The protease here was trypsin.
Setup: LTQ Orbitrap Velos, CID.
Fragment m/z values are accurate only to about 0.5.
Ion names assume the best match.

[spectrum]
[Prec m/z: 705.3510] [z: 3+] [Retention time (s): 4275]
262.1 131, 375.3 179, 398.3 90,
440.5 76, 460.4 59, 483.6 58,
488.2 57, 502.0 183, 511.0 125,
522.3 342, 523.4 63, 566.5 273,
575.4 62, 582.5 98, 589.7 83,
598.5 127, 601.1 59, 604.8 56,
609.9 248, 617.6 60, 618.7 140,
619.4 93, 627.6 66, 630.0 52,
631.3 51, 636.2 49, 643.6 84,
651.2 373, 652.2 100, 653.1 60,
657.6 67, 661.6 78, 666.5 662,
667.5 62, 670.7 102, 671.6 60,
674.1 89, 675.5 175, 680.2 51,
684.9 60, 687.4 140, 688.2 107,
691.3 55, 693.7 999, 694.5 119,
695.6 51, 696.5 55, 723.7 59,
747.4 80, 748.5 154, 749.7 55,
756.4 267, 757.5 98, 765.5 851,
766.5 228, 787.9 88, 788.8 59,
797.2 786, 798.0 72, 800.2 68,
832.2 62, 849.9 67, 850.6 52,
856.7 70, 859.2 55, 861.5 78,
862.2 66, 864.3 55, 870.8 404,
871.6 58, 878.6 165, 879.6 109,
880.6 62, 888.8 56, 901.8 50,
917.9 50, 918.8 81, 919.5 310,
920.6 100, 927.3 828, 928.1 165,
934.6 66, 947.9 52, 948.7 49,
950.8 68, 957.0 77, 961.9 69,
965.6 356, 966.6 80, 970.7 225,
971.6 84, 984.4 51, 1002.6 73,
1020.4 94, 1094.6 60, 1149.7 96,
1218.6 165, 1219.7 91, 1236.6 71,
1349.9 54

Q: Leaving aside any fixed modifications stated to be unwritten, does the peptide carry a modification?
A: No, none.

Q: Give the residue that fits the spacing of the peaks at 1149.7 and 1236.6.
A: Spacing 86.9 -> serine (S), residue mass 87.0.

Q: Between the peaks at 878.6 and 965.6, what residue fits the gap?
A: The interval measures 87.0 and matches serine (S), residue mass 87.0.

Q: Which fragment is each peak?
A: y2 at 262.1, y3 at 375.3, y4 at 522.3, y6 at 765.5, y7 at 878.6, y8 at 965.6, y9 at 1094.6, y10^2 at 598.5, y15^2 at 859.2, b5 at 398.3, b9 at 756.4, b10 at 919.5, b10^2 at 460.4, b11^2 at 511.0, b12 at 1149.7, b12^2 at 575.4, b13 at 1236.6, b14^2 at 675.5, b16^2 at 797.2, b17^2 at 870.8, b18^2 at 927.3, b19^2 at 970.7, y6-H2O at 747.4, y6-NH3 at 748.5, b11-H2O^2 at 502.0, b12-H2O^2 at 566.5, b13-H2O at 1218.6, b13-H2O^2 at 609.9, b14-H2O^2 at 666.5, b16-H2O^2 at 787.9, y4 M+1 at 523.4, b9 M+1 at 757.5, y6 M+1 at 766.5, y7 M+1 at 879.6, b10 M+1 at 920.6, y8 M+1 at 966.6, b13-H2O M+1 at 1219.7

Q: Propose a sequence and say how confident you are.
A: SPGGVSSALYTESINEFLSR
ID confidence: 0.99
Next best: nothing close

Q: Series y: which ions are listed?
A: y2, y3, y4, y6, y7, y8, y9, y10 and y15.

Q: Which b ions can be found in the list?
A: b5, b9, b10, b11, b12, b13, b14, b16, b17, b18 and b19.

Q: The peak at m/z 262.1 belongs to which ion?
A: At m/z 262.1 the ion is y2, which denotes the last 2 residues (SR), charge 1+.

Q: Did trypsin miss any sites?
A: None were missed.